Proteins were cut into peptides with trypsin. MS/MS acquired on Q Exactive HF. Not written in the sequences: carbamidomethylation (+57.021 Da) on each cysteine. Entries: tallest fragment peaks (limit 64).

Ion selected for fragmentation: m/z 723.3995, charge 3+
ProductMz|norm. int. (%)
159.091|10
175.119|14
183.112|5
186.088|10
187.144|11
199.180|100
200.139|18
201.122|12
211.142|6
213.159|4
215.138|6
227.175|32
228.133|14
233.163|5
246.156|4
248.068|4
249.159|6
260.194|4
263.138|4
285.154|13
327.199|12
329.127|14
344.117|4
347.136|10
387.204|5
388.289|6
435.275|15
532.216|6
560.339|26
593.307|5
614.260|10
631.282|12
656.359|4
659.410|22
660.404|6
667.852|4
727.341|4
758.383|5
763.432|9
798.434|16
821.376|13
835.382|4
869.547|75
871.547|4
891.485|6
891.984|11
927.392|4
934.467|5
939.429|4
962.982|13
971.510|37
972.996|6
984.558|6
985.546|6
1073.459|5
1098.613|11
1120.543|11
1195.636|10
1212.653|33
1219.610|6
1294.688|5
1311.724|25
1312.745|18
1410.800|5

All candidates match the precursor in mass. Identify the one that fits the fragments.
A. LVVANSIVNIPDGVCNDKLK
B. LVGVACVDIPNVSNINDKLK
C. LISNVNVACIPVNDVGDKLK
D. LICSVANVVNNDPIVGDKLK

D, peptide LICSVANVVNNDPIVGDKLK.

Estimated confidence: near certain, 99%
Assignments: {"186.088": "internal-AN", "199.180": "a_2", "211.142": "internal-PI", "213.159": "internal-IV", "227.175": "b_2", "248.068": "internal-CS", "260.194": "y_2", "285.154": "internal-VAN", "329.127": "internal-CSV-H2O", "344.117": "internal-NND", "347.136": "internal-CSV", "387.204": "b_3", "388.289": "y_3", "435.275": "y_8++", "560.339": "y_5", "656.359": "y_12++", "659.410": "y_6", "758.383": "b_7", "798.434": "y_15++", "869.547": "y_8", "891.485": "y_17++", "891.984": "y_17++ isotope", "962.982": "y_18-NH3++", "971.510": "y_18++", "984.558": "y_9", "1098.613": "y_10", "1195.636": "y_11-NH3", "1212.653": "y_11", "1294.688": "y_12-NH3", "1311.724": "y_12", "1410.800": "y_13"}
Probably mixed in: NIVWISECVAQK [z=2] - b_2 228.133, b_3 327.199, y_7 821.376, y_8 934.467, y_9 1120.543, y_10 1219.610